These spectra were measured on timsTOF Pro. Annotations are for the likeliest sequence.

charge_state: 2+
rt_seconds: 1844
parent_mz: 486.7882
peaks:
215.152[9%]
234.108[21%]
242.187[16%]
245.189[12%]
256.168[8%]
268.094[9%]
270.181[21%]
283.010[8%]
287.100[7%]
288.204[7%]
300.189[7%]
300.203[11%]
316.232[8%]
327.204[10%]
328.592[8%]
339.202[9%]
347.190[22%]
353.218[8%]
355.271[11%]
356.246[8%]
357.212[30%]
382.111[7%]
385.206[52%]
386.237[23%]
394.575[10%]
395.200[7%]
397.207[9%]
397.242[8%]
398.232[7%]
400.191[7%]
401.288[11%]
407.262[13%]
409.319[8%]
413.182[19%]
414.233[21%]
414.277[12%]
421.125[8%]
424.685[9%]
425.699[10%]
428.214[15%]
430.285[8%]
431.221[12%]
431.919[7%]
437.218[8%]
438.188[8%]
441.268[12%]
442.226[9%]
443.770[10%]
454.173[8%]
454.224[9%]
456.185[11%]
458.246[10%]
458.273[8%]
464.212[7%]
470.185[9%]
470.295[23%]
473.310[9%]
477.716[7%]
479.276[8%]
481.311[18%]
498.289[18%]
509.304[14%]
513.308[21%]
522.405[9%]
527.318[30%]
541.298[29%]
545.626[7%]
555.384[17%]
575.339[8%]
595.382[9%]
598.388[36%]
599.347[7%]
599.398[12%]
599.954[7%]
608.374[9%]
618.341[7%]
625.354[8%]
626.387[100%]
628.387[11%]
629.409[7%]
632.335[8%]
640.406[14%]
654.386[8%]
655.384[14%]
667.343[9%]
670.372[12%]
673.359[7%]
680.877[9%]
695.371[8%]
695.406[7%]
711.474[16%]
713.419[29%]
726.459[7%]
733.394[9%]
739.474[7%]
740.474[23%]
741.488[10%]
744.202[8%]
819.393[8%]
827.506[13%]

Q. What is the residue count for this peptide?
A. 10 amino acid residues.

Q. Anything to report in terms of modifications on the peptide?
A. None.

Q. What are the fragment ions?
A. y3+ (234.11), b2+ (242.19), y4+ (347.19), b3+ (355.27), b5-H2O+ (509.30), b5+ (527.32), a6+ (598.39), b6-H2O+ (608.37), b6+ (626.39), a7+ (711.47), b7+ (739.47)

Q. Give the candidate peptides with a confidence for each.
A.
#1 IKIGDVLSGA, probability 99%

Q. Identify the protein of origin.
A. Late embryogenesis abundant protein D-34-like (LOC101515330, A0A1S2XYX3, Cicer arietinum), residues 197 to 206.